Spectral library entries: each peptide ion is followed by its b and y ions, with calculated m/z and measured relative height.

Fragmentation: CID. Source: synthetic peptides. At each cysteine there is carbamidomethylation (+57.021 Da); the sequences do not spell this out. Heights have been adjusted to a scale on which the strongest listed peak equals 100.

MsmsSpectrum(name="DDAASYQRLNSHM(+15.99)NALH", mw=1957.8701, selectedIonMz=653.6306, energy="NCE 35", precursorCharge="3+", mzs=np.array([231.061,269.161,302.098,340.198,369.671,373.135,413.187,454.199,454.241,460.167,470.209,510.741,601.276,604.801,611.278,623.231,668.831,679.808,738.335,750.362,751.289,753.326,793.878,810.347,825.367,829.397,845.866,864.915,902.408,907.390,922.429,939.410,1020.474,1052.494,1134.517,1208.595,1221.549,1358.608,1505.644]), intensities=np.array([6.9,1.5,16.5,0.6,2.4,5.9,2.1,3.3,3.3,2.2,1.5,0.4,4.8,3.3,1.8,1.9,8.9,2.3,3.4,30.2,12.4,5.1,96.7,3.1,4.6,57.5,27.7,24.4,100.0,1.6,1.1,2.7,1.8,0.6,2.1,0.1,1.5,0.4,0.1]), ann=["b2","y2","b3","y3","y6++","b4","y7++","b8++","y4","b5","y8++","b9++","y5","y10++","b11++","b6","y11++","b12++","y6","y12++","b7","b13++","y13++","b14++","y7","y14++","b15++","y15++","b16++","b8","y16++","y8","b9","y9","b10","y10","b11","b12","b13"])

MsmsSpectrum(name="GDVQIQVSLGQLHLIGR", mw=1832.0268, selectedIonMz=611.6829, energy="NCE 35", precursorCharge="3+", mzs=np.array([232.140,272.124,298.187,345.224,354.729,400.183,418.759,447.269,458.309,503.811,513.267,547.327,595.367,596.862,641.325,660.891,688.370,708.452,717.433,740.394,744.912,781.462,827.426,829.965,830.996,888.510,893.532,940.510,997.531,1006.616,1093.648,1125.590,1238.674]), intensities=np.array([1.0,7.8,1.0,1.5,1.6,7.6,9.1,25.5,1.7,7.6,22.8,45.2,1.8,41.2,5.4,100.0,1.2,1.6,95.8,14.6,0.7,58.9,2.8,1.5,5.9,1.1,0.9,3.4,3.4,0.2,0.6,1.0,0.4]), ann=["y2","b3","y5++","y3","y6++","b4","y7++","y8++","y4","y9++","b5","y10++","y5","y11++","b6","y12++","b13++","y6","y13++","b7","b14++","y14++","b8","b16++","y15++","y16++","y8","b9","b10","y9","y10","b11","b12"])

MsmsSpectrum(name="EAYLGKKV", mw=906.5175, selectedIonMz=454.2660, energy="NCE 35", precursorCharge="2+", mzs=np.array([201.087,216.152,246.181,272.694,331.679,354.226,374.276,389.745,395.727,431.298,477.234,534.256,544.382,662.351,707.445,778.482,790.446]), intensities=np.array([12.0,0.1,16.9,1.6,4.4,42.4,7.3,43.8,82.0,100.0,4.2,1.7,36.1,4.9,33.6,1.1,29.2]), ann=["b2","y4++","y2","y5++","b6++","y6++","y3","y7++","b7++","y4","b4","b5","y5","b6","y6","y7","b7"])

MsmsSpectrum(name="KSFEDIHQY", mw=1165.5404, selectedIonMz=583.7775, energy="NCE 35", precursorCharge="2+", mzs=np.array([182.081,216.134,304.140,310.140,363.203,402.680,429.211,447.199,476.214,492.245,493.241,560.283,607.272,675.310,720.356,804.352,857.415,951.421,985.474,1038.453]), intensities=np.array([2.3,3.3,0.1,17.1,1.4,0.2,10.6,21.2,0.9,7.1,100.0,65.6,56.8,12.2,14.2,5.6,87.7,16.4,1.2,54.2]), ann=["y1","b2","b5++","y2","b3","y6++","b7++","y3","y7++","b4","b8++","y4","b5","y5","b6","y6","b7","y7","b8","y8"])

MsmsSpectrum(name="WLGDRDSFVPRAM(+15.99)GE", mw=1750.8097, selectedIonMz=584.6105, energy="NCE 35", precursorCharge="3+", mzs=np.array([205.082,290.131,300.171,338.658,352.117,357.192,372.177,388.192,415.693,423.154,461.726,472.219,489.227,505.242,538.762,562.756,579.255,587.288,628.320,640.806,665.339,676.308,698.320,700.857,726.830,743.347,774.375,775.377,783.372,802.886,830.379,922.445,977.448,1009.477,1076.516,1124.504]), intensities=np.array([1.6,0.1,10.2,23.3,0.6,0.5,0.5,5.2,1.3,1.1,1.3,5.5,6.3,1.1,34.0,1.1,0.1,0.1,1.4,2.3,1.8,100.0,1.7,2.0,95.0,1.6,14.1,8.9,19.8,8.5,1.3,1.1,9.2,0.8,7.0,0.1]), ann=["y2","y5++","b2","y6++","y3","b3","b6++","y7++","b7++","y4","y8++","b4","b8++","y9++","b9++","y10++","y5","b10++","b5","y11++","b11++","y6","y12++","b12++","y13++","b6","b13++","y7","y14++","b14++","b7","y8","b8","y9","b9","y10"])

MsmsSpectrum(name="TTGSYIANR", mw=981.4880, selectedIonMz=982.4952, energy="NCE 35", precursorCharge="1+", mzs=np.array([289.162,347.156,360.199,473.283,510.219,623.304,636.346,694.341,723.378,780.400,808.384,881.448]), intensities=np.array([0.5,4.2,39.6,41.5,34.2,40.9,45.2,23.7,18.3,100.0,17.1,52.6]), ann=["y2","b4","y3","y4","b5","b6","y5","b7","y6","y7","b8","y8"])

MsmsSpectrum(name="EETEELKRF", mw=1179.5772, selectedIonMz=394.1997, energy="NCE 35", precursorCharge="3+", mzs=np.array([166.086,225.645,259.092,282.187,322.187,346.708,360.140,411.229,450.282,461.753,508.256,526.275,563.366,618.225,692.409,821.452]), intensities=np.array([0.9,1.8,1.0,11.0,0.3,48.7,0.4,63.7,0.1,100.0,0.6,1.1,0.1,0.4,0.1,0.1]), ann=["y1","y3++","b2","y4++","y2","y5++","b3","y6++","y3","y7++","b8++","y8++","y4","b5","y5","y6"])

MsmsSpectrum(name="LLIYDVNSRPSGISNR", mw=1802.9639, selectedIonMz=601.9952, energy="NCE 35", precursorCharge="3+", mzs=np.array([227.175,245.143,289.162,317.169,340.259,365.696,376.194,443.746,487.262,489.278,503.323,537.801,544.284,546.299,586.327,593.818,618.350,629.843,633.331,651.331,658.354,717.418,730.384,732.863,758.412,789.405,815.433,831.461,845.947,886.485,918.493,973.517,1074.594]), intensities=np.array([13.0,0.1,0.1,0.1,5.6,3.9,0.3,1.7,2.9,0.5,1.8,6.6,5.5,0.5,1.7,6.3,1.2,0.3,0.6,16.5,0.1,1.3,6.7,58.6,0.1,100.0,0.2,0.5,4.6,0.1,0.5,0.1,1.4]), ann=["b2","y4++","y2","y6++","b3","y7++","y3","y8++","y9++","y4","b4","b9++","y10++","y5","b10++","y11++","b5","b11++","y6","y12++","b12++","b6","y7","y13++","b14++","y14++","b15++","b7","y15++","y8","b8","y9","b9"])